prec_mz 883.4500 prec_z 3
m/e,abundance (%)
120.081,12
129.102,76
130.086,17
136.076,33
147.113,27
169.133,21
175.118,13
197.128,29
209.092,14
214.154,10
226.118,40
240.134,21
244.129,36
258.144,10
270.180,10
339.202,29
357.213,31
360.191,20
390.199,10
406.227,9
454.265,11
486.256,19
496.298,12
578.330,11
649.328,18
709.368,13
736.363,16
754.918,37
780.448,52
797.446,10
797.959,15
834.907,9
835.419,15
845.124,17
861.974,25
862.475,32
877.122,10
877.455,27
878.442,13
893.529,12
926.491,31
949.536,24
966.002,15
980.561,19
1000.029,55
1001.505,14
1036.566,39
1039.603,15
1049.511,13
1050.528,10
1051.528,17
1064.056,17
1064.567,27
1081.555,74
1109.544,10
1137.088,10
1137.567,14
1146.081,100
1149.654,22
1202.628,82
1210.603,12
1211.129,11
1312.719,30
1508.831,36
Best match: DKLEYFEERPFAAASIGQVHLAR at M+1
Posterior probability: 90%
Modifications: none | Formula: C120H183N33O35 | Monoisotopic mass: 2646.3554 Da | Protein: Atypical kinase COQ8A, mitochondrial (COQ8A, Q8NI60) | Location: 326-348 | Taxon: Homo sapiens | Precursor neutral mass: 2647.328 Da (M+1 peak) | Residues whose order the peaks leave open: D1-K2, R9-A14, G17-V19, H20-A22
Ion assignments:
mz,ion
175.118,y1
496.298,y4
780.448,y7
893.529,y8
980.561,y9
797.446,y15++
861.974,y16++
926.491,y17++
1000.029,y18++
1081.555,y19++
1146.081,y20++
1202.628,y21++
244.129,b2
357.213,b3
486.256,b4
1137.088,y20-H2O++
1137.567,y20-NH3++
226.118,b2-H2O
339.202,b3-H2O
877.122,prec-H2O+++
877.455,prec-NH3+++
240.134,internal SIG-H2O
258.144,internal SIG
120.081,F immonium
136.076,Y immonium
862.475,y16++ iso1

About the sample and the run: Taxonomy: Homo sapiens. The protein sample was treated with trypsin for digestion. Fragmentation was done with HCD.